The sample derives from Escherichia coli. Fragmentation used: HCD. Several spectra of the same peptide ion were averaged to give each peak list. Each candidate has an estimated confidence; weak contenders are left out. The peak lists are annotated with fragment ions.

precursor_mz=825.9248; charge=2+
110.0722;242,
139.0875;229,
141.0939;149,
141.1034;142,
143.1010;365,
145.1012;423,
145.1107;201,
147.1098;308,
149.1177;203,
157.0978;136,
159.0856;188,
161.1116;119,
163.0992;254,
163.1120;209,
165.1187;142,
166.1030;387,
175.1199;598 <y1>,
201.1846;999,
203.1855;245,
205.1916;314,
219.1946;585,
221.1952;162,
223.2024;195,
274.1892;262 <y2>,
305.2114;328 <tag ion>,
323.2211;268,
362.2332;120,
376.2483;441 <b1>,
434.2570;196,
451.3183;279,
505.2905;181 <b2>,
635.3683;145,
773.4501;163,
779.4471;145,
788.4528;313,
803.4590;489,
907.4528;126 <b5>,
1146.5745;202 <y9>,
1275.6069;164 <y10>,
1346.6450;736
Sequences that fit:
#1 [+304.2054]-AEC[+57.0215]ELLNNEVR 0.99
Modified residues: an iTRAQ 8-plex tag on the N-terminus and carbamidomethylation on C3 | Chemical formula: C61[13C]7H115N20[15N]O24S | Calculated mass: 1649.8350 Da | Bonds covered: 5 of 10 | From protein: DNA recombination protein RmuC (rmuC, P0AG71) | Residues the ladder does not order: C3-L5, L6-E9